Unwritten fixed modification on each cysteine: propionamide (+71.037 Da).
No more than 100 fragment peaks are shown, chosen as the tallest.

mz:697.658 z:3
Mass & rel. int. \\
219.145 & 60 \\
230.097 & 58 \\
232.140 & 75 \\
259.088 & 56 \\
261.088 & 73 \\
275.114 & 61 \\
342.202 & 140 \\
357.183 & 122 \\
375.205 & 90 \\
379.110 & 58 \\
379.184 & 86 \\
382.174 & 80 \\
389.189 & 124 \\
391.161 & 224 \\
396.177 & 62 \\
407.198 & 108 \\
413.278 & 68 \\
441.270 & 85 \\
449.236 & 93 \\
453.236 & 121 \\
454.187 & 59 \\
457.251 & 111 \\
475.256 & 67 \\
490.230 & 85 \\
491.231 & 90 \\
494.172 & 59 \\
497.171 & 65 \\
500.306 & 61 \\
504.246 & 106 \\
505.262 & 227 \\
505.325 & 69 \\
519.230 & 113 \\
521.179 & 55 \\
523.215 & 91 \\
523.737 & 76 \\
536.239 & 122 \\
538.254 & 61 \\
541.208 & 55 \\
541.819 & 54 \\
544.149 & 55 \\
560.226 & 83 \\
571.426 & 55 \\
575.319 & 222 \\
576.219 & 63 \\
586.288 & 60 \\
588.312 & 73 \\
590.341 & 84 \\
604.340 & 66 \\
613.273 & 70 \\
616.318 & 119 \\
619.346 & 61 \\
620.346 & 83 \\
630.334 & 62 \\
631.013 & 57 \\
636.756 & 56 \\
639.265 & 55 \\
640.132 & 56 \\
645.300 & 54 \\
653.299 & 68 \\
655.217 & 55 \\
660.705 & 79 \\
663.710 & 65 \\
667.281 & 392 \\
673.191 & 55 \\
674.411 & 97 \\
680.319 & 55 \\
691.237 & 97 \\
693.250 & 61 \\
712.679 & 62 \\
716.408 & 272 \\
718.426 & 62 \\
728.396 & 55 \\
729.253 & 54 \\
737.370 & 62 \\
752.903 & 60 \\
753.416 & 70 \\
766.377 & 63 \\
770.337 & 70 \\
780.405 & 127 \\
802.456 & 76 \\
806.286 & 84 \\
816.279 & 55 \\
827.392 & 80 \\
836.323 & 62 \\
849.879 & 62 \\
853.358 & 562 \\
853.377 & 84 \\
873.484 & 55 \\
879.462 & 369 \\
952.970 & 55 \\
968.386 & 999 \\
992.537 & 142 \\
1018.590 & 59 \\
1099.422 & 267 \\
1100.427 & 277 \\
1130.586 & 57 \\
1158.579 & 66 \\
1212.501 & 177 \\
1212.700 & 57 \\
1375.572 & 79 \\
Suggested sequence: VFQDLLYLMDWMEEMK
Probability: 0.99
PTMs: none
Elemental formula: C96H143N19O27S3
Monoisotopic mass: 2089.9563 Da
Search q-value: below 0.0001
Observed mass: 2089.952 Da
Order not fixed by the main ion series: V1-Q3, E14-K16
Peak labels: [(219.145, "a2"), (342.202, "internal-DLL"), (375.205, "b3"), (389.189, "y3-18"), (391.161, "internal-FQD"), (407.198, "y3"), (490.230, "b4"), (504.246, "internal-FQDL"), (505.262, "internal-DLLY"), (536.239, "y4"), (541.208, "y8-18(2+)"), (586.288, "b5-17"), (667.281, "y5"), (716.408, "b6"), (836.323, "y6-17"), (849.879, "y13-18(2+)"), (853.358, "y6"), (879.462, "b7"), (968.386, "y7"), (992.537, "b8"), (1099.422, "y8"), (1100.427, "y8 isotope"), (1212.501, "y9"), (1375.572, "y10")]

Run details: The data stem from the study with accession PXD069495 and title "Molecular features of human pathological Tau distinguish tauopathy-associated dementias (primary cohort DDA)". Sample organism: Homo sapiens. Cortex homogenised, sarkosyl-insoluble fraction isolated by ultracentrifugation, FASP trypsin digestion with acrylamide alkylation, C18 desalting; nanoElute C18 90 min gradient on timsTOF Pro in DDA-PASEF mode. Sample conditions: material: cerebral cortex; clinical group: Alzheimer disease; extract: sarkosyl-insoluble fraction. Proteins were subjected to digestion with trypsin. Mass spectrometer: timsTOF Pro.